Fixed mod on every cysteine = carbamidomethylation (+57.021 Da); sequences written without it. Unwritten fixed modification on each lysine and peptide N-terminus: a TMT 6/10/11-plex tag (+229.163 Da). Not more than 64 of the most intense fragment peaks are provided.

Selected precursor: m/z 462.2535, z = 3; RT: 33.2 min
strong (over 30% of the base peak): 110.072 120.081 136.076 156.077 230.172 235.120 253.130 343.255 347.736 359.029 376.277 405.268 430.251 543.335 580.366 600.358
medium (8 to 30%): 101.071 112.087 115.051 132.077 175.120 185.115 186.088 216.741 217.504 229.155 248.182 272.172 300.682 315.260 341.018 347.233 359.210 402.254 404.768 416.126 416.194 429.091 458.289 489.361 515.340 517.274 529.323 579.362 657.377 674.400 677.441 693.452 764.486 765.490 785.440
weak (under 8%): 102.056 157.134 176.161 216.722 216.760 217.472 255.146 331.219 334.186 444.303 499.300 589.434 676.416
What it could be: {"EALGGQALYPH": 0.99}
PTMs: only the fixed ones
Theoretical neutral mass: 1383.7350 Da
Share of listed intensity explained: 43%
Bond coverage: 9 of 10
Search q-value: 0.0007
Precursor neutral mass: 1383.739 Da
Cleavage: one end was not made by the enzyme
Ions assigned: 101.071 Imm-Q; 102.056 Imm-E; 110.072 Imm-H; 136.076 Imm-Y; 156.077 y1; 230.172 cleaved tag; 235.120 y2-H2O; 253.130 y2; 331.219 a1; 359.210 b1; 402.254 a2; 416.194 y3; 430.251 b2; 515.340 a3; 543.335 b3; 600.358 b4; 657.377 b5; 785.440 b6

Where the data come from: Species sampled: Rattus norvegicus. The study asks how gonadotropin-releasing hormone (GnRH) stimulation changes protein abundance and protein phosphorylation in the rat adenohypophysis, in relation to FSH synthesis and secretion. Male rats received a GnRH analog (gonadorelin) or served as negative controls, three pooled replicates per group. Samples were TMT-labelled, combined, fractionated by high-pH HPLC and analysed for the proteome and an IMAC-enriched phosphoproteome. Recorded for this sample: material: adenohypophysis; multiplexed conditions: negative control and GnRH (gonadorelin) treated. Protease: trypsin. Instrument: Q Exactive HF (fragmentation by HCD).